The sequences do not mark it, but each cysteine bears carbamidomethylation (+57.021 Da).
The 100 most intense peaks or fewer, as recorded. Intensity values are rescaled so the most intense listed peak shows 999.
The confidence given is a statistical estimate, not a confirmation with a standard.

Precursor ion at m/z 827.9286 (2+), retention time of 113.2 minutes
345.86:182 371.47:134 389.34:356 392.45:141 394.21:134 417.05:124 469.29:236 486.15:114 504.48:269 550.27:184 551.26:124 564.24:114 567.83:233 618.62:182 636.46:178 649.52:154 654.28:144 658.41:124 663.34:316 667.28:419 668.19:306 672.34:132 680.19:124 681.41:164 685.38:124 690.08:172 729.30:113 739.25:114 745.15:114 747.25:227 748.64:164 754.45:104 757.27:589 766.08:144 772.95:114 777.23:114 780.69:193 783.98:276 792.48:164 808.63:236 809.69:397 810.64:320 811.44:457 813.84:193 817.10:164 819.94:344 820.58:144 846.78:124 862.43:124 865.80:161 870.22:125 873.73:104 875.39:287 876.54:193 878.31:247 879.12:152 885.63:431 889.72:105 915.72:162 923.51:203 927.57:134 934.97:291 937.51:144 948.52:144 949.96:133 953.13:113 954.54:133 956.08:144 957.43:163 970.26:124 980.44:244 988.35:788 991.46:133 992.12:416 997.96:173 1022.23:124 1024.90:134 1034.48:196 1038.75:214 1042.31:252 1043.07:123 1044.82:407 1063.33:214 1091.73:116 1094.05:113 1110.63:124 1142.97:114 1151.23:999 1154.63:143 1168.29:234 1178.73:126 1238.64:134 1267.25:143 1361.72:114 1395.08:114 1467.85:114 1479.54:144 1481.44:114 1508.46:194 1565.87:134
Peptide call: (carb)-GMGGAFVLVLYDEIK, 45%; alternatively (carb)-GMGGAFVLVLYDELK, 45%
Leucine and isoleucine cannot be told apart here.
Neutral mass: 1653.843 Da
Interpreted peaks for the leading candidate:
* 389.34 = y3
* 417.05 = b5
* 564.24 = b6
* 663.34 = b7
* 667.28 = y5
* 862.43 = y7-NH3
* 875.39 = b9
* 876.54 = b9+i
* 988.35 = b10
* 1091.73 = y9
* 1238.64 = y10

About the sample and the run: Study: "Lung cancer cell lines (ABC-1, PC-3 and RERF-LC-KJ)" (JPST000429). The origin of the sample is Homo sapiens. Sample details: strain: PC-3; material: cells; health: lung adenocarcinoma. Proteins were digested with trypsin. Recorded with CID fragmentation (instrument: LTQ Orbitrap). Fragments were measured at unit resolution, so match them within 0.5 m/z.